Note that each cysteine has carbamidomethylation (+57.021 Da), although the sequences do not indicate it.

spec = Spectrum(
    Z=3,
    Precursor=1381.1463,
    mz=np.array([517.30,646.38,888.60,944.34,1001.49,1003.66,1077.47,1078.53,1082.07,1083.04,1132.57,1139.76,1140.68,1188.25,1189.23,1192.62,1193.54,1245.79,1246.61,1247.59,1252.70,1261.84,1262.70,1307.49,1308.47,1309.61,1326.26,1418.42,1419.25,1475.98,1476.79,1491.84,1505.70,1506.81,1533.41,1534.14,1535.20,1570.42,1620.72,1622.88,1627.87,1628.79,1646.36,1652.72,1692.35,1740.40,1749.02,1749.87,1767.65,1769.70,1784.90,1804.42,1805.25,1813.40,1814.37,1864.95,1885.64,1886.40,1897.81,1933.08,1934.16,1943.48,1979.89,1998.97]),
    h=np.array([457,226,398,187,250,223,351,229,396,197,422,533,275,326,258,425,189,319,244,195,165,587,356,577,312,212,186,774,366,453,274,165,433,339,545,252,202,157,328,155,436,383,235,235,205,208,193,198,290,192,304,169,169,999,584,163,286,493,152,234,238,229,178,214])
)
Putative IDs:
1) KEDSDEEEDDDSEEDEEDDEDEDEDEDEIEPAAMK with a sodium ion in place of a proton (+21.982 Da) (unlocalised) | 90%
Source protein: Nucleolin (NCL, P19338)
Protein's organism: Homo sapiens
Measured neutral mass: 4140.417 Da
Fragment annotation:
- 1813.40: b30++
- 1418.42: y24++
- 1261.84: b21++
- 1307.49: b11
- 1533.41: y26++
- 1139.76: b19++
- 517.30: y5
- 1475.98: y25++
- 1627.87: b27++
- 1505.70: b25++
- 1132.57: y10
- 888.60: y8
- 1082.07: b18++
- 1077.47: b9
- 1620.72: y14
- 1188.25: y20++
- 1245.79: y21++
- 1308.47: b11 isotope
- 1767.65: b15
- 1652.72: b14
- 1933.08: b33++
- 1078.53: b9 isotope
- 646.38: y6
- 1003.66: y9
- 1692.35: b28++
- 1247.59: y11
- 1749.02: b29++
- 944.34: b8-H2O
- 1326.26: b22++
- 1979.89: y17
- 1491.84: y13
- 1864.95: y16
- 1570.42: b26++

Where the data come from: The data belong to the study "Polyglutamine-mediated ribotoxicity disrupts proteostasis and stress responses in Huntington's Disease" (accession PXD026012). Species in the dataset: Homo sapiens and Mus musculus. The sample: method: CID, ion trap MS/MS peak list (MaxQuant). Digestion of the proteins employed trypsin. Fragment m/z values are accurate only to about 0.5.